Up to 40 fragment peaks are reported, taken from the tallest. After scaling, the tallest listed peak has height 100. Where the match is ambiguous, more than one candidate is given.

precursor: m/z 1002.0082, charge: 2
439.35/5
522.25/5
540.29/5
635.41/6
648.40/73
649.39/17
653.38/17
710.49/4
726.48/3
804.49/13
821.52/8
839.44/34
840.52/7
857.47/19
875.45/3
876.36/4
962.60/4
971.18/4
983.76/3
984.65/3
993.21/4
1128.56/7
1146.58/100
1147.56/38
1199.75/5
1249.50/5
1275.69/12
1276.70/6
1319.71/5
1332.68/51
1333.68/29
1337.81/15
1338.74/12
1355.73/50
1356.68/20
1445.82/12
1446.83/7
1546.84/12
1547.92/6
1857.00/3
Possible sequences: {"AGSGALTLGEPSSAGVPADFAK": "very likely, 90%"}
Mods: none
Molecular formula: C87H139N23O31
Bond coverage: 9 of 21
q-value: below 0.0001
Measured neutral mass: 2002.002 Da
Matched peaks:
mz,ion
1146.58,y12
648.40,y6
1332.68,y14
1355.73,b16
1147.56,y12 M+1
839.44,b10-H2O
1333.68,y14 M+1
1356.68,b16 M+1
857.47,b10
649.39,y6 M+1
653.38,b8-H2O
1337.81,b16-H2O
804.49,y8
1546.84,y16
1338.74,b16-H2O M+1
1275.69,y13
1445.82,y15
821.52,y17-H2O^2
1446.83,y15 M+1
840.52,b10-H2O M+1
1128.56,b13
1276.70,y13 M+1
1547.92,y16 M+1
540.29,b7-H2O
1199.75,b14
439.35,b6-H2O
993.21,parent-H2O^2
710.49,b9-H2O
962.60,y10
875.45,y9

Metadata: Species in the dataset: Bathymodiolus thermophilus and Bathymodiolus azoricus. Protein cleavage by trypsin. Fragment masses are of low resolution, good to about 0.5 m/z.